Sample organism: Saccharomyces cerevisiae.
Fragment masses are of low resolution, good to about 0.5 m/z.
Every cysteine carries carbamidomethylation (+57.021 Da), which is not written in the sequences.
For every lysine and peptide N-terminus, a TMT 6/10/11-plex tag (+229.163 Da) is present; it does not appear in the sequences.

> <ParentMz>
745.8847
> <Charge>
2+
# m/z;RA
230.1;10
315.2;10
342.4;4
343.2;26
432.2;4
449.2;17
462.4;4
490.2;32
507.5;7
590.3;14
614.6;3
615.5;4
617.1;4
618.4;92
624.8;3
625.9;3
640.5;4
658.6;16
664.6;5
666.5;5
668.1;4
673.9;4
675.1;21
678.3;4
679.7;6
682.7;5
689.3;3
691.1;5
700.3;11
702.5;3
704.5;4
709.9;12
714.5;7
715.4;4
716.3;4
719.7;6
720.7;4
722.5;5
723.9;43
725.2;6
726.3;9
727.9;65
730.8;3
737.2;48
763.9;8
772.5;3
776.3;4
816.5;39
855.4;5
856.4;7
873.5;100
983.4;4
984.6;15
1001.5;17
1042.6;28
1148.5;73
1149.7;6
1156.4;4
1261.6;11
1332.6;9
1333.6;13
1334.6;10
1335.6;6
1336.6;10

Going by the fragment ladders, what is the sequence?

Precursor (2+) at m/z 745.8847: neutral mass 1489.755 Da.

Start at 19.018 (water plus a proton) and follow the y series from the C-terminus:
y ion 449.2: +430.2 = a gap (residues unknown)
y ion 675.1: +225.9 = maybe E + P, or L/I + L/I; order not shown
y ion 776.3: +101.2 = T
y ion 873.5: +97.2 = P
y ion 1001.5: +128.0 = Q
y ion 1148.5: +147.0 = F
End of the y ladder to MH+: 342.3 = L/I with the terminal +229.16

For the b series, read from the N-terminus and start from a proton (1.007):
b1 343.2: +342.2 = L/I with the terminal +229.16
b2 490.2: +147.0 = F
b3 618.4: +128.2 = Q
b5 816.5: +198.1 = maybe P + T, or V + V; order not shown
b7 1042.6: +226.1 = maybe E + P, or L/I + L/I; order not shown
b8 1156.4: +113.8 = N
The last b ion falls 316.4 short of MH+ minus water, which corresponds to maybe C(+57.02) + R; order not shown

From these steps alone: LFQPT(226.1 Da)N(316.4 Da). Mass does not tell L from I, so L stands for either.

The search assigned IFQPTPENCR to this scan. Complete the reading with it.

- PE: calculated 226.095, observed 226.1
- C(+57.02)R: calculated 316.132, observed 316.4
The whole peptide comes to 1489.755 Da, against 1489.755 measured.

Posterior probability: 0.99
Fragment matches: {"y3": 449.2, "y5": 675.1, "y6": 776.3, "y7": 873.5, "y8": 1001.5, "y9": 1148.5, "b1": 343.2, "b2": 490.2, "b3": 618.4, "b5": 816.5, "b7": 1042.6, "b8": 1156.4, "y3-NH3": 432.2, "y7-H2O": 855.4, "y7-NH3": 856.4, "y8-H2O": 983.4, "a1": 315.2, "a2": 462.4, "a3": 590.3, "p-H2O^2": 737.2}